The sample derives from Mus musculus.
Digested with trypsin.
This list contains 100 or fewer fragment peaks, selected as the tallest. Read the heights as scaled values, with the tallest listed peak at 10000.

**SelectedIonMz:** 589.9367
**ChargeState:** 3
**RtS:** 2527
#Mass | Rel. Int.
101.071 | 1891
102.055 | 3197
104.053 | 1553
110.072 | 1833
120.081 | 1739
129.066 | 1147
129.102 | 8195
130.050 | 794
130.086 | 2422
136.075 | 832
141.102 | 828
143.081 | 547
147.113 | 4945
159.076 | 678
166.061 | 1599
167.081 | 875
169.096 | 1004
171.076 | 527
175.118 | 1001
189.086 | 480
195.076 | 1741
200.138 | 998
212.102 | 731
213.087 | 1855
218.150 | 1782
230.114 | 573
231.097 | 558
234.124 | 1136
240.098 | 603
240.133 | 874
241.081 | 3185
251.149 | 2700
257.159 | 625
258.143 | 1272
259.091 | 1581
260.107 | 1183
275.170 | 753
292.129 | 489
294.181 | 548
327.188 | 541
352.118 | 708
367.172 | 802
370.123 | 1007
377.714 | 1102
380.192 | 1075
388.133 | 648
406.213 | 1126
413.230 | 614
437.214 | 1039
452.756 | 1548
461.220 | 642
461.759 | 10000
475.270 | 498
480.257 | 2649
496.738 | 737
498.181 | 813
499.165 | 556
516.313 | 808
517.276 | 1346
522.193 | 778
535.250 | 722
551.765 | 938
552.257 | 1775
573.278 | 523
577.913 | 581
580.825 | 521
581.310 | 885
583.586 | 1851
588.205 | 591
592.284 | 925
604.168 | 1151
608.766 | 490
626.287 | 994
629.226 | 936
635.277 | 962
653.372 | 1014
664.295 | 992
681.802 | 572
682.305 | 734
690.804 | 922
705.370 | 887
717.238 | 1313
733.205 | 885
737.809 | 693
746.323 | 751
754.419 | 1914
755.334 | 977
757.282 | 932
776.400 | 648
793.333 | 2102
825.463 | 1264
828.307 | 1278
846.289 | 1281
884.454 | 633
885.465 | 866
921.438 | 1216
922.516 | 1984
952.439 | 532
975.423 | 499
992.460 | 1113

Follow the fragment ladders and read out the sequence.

At charge 3+, a precursor m/z of 589.9367 gives a neutral mass of 1766.788 Da.

Stepping through the y ions from the C-terminus, beginning from water plus a proton (19.018):
y1 147.113: +128.095 = K
y2 218.150: +71.037 = A
y? 516.313: +298.163 = a gap, left open
y? 653.372: +137.059 = H
y? 754.419: +101.047 = T
y? 825.463: +71.044 = A
y? 922.516: +97.053 = P
Mass difference, last y ion to MH+: 845.28 = a gap, left open

The b series is read from the N-terminus and starts from a proton (1.007):
b2 251.149: +250.142 = perhaps H + L/I (order unknown)
b3 380.192: +129.043 = E
b4 437.214: +57.022 = G
b5 588.205: +150.991 = C(+47.98)
b7 846.289: +258.084 = a gap consistent with E + E

Combined: <250.142>EGC[Trioxidation]<258.084>PATH<298.163>AK. These steps give only the mass of each gap.

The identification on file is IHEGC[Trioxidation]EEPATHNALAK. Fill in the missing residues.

250.142 = IH (calculated 250.143)
258.084 = EE (calculated 258.085)
298.163 = NAL (calculated 298.164)
The peptide's calculated mass is 1766.789 Da.

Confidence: good
Ions assigned:
y9(2+) 461.759
y1-H2O 129.102
y1 147.113
E immonium 102.055
b2 251.149
y1-NH3 130.086
y9 922.516
y7 754.419
H immonium 110.072
y2 218.150
y9-H2O(2+) 452.756
y10-H2O(2+) 517.276
b7 846.289
y8 825.463
y7(2+) 377.714
b3 380.192
b4 437.214
y6 653.372
y2-H2O 200.138
int. PATHNA 592.284
y5 516.313
y8(2+) 413.230
b5 588.205
y6(2+) 327.188